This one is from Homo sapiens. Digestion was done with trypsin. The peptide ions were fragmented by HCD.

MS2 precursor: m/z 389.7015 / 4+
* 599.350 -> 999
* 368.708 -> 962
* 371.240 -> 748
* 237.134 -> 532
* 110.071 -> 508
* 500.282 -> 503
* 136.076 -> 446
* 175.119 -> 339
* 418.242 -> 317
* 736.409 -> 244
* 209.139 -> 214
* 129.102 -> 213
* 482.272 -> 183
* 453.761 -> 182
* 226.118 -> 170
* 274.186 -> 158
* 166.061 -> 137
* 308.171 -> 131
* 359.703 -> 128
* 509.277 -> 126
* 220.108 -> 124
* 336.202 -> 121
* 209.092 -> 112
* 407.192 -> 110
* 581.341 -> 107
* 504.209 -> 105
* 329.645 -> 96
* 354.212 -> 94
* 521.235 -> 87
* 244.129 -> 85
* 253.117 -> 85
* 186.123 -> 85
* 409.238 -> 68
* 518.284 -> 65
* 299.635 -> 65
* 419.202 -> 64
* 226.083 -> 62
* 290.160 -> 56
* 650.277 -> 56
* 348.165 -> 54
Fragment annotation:
* 175.119 = y1+ +R
* 274.186 = y2+ +V
* 371.240 = y3+ +P
* 186.123 = y3++
* 500.282 = y4+ +E
* 599.350 = y5+ +V
* 736.409 = y6+ +H
* 368.708 = y6++
* 418.242 = y7++ +V
* 453.761 = y8++ +A
* 518.284 = y9++ +E
* 244.129 = b2+ +DK
* 407.192 = b3+ +Y
* 521.235 = b4+ +N
* 650.277 = b5+ +E
* 354.212 = y3-NH3+
* 482.272 = y4-H2O+
* 581.341 = y5-H2O+
* 359.703 = y6-H2O++
* 409.238 = y7-H2O++
* 509.277 = y9-H2O++
* 226.118 = b2-H2O+
* 504.209 = b4-NH3+
* 209.139 = int(VH-CO)
* 237.134 = int(VH)
* 308.171 = int(AVH)
* 336.202 = int(VHV)
* 110.071 = H immonium
* 136.076 = Y immonium
Putative peptide: DKYNEAVHVEPVR, very strong, 98%
PTMs: none
Formula: C68H106N20O22
Calculated monoisotopic mass: 1554.7791 Da
Explained intensity: 88%
Protein match: Protein Wnt-7a (WNT7A, O00755)
Location: 230-242
Protein's organism: Homo sapiens
Measured neutral mass: 1554.777 Da
Residues whose order the peaks leave open: D1-K2